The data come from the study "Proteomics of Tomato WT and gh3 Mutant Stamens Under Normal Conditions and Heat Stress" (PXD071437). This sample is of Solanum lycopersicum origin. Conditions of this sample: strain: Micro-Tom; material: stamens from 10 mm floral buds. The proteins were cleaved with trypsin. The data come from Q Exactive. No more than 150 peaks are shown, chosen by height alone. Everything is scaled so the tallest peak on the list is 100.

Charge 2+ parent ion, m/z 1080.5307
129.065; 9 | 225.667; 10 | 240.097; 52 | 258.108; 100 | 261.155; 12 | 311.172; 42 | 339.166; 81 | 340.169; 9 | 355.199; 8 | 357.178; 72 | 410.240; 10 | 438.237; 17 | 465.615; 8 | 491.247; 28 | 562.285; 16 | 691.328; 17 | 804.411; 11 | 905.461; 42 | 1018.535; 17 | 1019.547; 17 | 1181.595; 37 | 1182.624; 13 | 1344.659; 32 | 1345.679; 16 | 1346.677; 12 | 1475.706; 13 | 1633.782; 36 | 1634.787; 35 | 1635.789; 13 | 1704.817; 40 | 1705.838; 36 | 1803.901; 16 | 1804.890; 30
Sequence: EQVVAGTMYYITLEATEGGK - high, 99%
Mods: none
Mass error: +0.6 ppm
Share of listed intensity explained: 83%
Cleavages seen: 14 of 19
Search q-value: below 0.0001
Interpreted peaks: 129.065 [internal-AG], 240.097 [b2-H2O], 258.108 [b2], 261.155 [y3], 339.166 [b3-H2O], 340.169 [b3-H2O isotope], 357.178 [b3], 438.237 [b4-H2O], 491.247 [y5], 562.285 [y6], 691.328 [y7], 804.411 [y8], 905.461 [y9], 1018.535 [y10], 1019.547 [y10 isotope], 1181.595 [y11], 1344.659 [y12], 1475.706 [y13], 1633.782 [y15], 1634.787 [y15 isotope], 1635.789 [y15 2nd isotope], 1704.817 [y16], 1803.901 [y17], 1804.890 [y17 isotope]